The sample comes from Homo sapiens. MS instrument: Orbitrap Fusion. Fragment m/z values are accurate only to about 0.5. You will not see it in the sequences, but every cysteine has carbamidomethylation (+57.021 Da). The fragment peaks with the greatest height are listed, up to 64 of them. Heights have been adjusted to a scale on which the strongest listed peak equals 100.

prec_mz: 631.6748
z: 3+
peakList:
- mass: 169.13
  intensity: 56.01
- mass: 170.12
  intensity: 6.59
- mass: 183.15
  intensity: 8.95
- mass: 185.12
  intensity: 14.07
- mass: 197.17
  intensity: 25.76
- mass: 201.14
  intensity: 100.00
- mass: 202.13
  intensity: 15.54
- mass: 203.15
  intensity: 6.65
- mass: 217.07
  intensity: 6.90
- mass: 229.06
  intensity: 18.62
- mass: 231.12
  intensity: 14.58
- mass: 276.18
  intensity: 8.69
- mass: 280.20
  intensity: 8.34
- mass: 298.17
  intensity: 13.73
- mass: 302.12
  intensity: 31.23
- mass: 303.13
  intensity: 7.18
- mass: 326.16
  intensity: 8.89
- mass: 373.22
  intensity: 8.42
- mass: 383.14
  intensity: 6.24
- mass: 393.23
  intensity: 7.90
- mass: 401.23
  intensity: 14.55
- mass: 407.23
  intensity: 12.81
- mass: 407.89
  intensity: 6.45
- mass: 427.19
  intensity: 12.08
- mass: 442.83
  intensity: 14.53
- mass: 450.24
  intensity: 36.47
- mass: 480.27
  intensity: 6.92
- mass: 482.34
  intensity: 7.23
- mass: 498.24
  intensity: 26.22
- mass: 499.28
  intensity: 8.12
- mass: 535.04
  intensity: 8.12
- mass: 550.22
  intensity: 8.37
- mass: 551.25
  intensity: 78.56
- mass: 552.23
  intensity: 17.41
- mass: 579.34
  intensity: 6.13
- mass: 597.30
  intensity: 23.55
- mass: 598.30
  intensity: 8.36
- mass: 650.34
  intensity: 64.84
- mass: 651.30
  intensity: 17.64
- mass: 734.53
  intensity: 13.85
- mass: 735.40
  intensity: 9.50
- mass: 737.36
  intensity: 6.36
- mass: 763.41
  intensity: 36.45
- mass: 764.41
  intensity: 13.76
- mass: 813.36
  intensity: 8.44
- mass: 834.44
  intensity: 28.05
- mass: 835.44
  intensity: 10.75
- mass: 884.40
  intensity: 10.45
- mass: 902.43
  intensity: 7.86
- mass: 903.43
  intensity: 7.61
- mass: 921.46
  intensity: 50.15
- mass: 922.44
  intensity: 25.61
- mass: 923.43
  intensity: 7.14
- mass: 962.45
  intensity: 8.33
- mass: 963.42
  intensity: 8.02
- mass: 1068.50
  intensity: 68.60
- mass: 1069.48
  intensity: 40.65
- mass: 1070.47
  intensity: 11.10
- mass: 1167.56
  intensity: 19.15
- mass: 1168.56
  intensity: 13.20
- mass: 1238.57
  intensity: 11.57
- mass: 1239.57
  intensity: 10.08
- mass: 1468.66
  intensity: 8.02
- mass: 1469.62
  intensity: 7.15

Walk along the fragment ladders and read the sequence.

The 3+ precursor at m/z 631.6748 corresponds to a neutral mass of 1892.003 Da.

y ions: C-terminus first, starting mass water plus a proton (19.018):
y ion 185.12: +166.10 = a gap, left open
y ion 393.23: +208.11 = possibly A + H (order not shown)
y ion 450.24: +57.01 = G
y ion 551.25: +101.01 = T
y ion 650.34: +99.09 = V
y ion 763.41: +113.07 = L/I
y ion 834.44: +71.03 = A
y ion 921.46: +87.02 = S
y ion 1068.50: +147.04 = F
y ion 1167.56: +99.06 = V
y ion 1238.57: +71.01 = A
y ion 1468.66: +230.09 = possibly D + D, or E + T, or M + V (order not shown)
Beyond the last y ion, up to the whole peptide (MH+): 424.35 = a gap, left open

Stepping through the b ions from the N-terminus, beginning from a proton (1.007):
b2 229.06: +228.05 = possibly D + L/I, or E + V, or M + P, or N + N (order not shown)
b3 326.16: +97.10 = P

Across the two ladders, b 326.16 to the complement of y 1468.66: 99.20 = V

That gives {228.05}PV{230.09}AVFSALVTG{208.11}{166.10}; these steps do not settle the rest. Each L may be isoleucine.

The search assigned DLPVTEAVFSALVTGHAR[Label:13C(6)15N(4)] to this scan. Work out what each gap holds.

DL weighs 228.111, for the gap of 228.05.
TE weighs 230.090, for the gap of 230.09.
HA weighs 208.096, for the gap of 208.11.
R[Label:13C(6)15N(4)] weighs 166.109, for the gap of 166.10.
Whole peptide: calculated 1892.003 Da, measured 1892.003.

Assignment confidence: 99%
Fragment ions:
m/z 185.12: y(1)
m/z 393.23: y(3)
m/z 197.17: y(3)²⁺
m/z 450.24: y(4)
m/z 551.25: y(5)
m/z 276.18: y(5)²⁺
m/z 650.34: y(6)
m/z 763.41: y(7)
m/z 834.44: y(8)
m/z 921.46: y(9)
m/z 1068.50: y(10)
m/z 535.04: y(10)²⁺
m/z 1167.56: y(11)
m/z 1238.57: y(12)
m/z 1468.66: y(14)
m/z 229.06: b(2)
m/z 326.16: b(3)
m/z 407.23: b(4)-H2O
m/z 201.14: a(2)
m/z 298.17: a(3)
m/z 498.24: a(5)
m/z 552.23: y(5) isotope
m/z 651.30: y(6) isotope
m/z 764.41: y(7) isotope
m/z 835.44: y(8) isotope
m/z 922.44: y(9) isotope
m/z 1069.48: y(10) isotope
m/z 1168.56: y(11) isotope
m/z 1239.57: y(12) isotope
m/z 1469.62: y(14) isotope